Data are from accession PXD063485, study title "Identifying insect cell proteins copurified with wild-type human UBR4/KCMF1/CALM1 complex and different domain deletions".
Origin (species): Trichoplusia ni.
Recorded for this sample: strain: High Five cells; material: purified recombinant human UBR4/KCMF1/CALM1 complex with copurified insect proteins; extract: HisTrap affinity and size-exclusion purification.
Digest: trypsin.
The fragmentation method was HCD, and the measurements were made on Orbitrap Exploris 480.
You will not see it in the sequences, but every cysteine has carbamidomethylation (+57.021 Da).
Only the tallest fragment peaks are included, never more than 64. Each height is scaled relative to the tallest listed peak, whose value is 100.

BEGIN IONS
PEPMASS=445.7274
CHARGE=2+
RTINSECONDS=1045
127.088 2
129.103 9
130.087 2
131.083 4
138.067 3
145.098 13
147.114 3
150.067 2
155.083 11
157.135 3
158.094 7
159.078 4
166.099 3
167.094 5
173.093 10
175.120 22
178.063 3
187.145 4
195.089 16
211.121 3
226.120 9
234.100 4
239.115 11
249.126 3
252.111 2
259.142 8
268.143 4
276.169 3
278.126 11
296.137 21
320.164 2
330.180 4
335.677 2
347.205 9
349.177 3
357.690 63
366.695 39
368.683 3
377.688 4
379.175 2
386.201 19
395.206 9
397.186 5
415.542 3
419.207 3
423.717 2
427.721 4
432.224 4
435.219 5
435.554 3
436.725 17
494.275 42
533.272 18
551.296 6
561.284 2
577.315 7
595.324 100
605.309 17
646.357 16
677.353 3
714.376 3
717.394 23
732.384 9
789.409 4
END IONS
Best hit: TGHTFATR
ID confidence: 0.99
Modified residues: none
Formula: C38H59N13O12
Calculated monoisotopic mass: 889.4406 Da
Precursor mass error: -0.4 ppm
Intensity explained: 74%
Cleavages seen: 7 of 7
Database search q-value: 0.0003
Measured neutral mass: 889.440 Da
Cleavage: one end was not made by the enzyme
Residues the ladder does not order: none
Ions assigned:
- a2, 131.083
- int. AT-CO, 145.098
- int. AT-H2O, 155.083
- y1-NH3, 158.094
- b2, 159.078
- int. GH-CO, 167.094
- int. AT, 173.093
- y1, 175.120
- int. GH, 195.089
- int. HT-CO, 211.121
- int. HT, 239.115
- int. TF, 249.126
- y2-NH3, 259.142
- a3, 268.143
- y2, 276.169
- b3-H2O, 278.126
- b3, 296.137
- int. TFA, 320.164
- y3-NH3, 330.180
- y3, 347.205
- y6-H2O²⁺, 357.690
- y6²⁺, 366.695
- b4-H2O, 379.175
- y7-H2O²⁺, 386.201
- y7²⁺, 395.206
- b4, 397.186
- prec-H2O²⁺, 436.725
- y4, 494.275
- y5-H2O, 577.315
- y5, 595.324
- y6-H2O, 714.376
- y6, 732.384
- y7, 789.409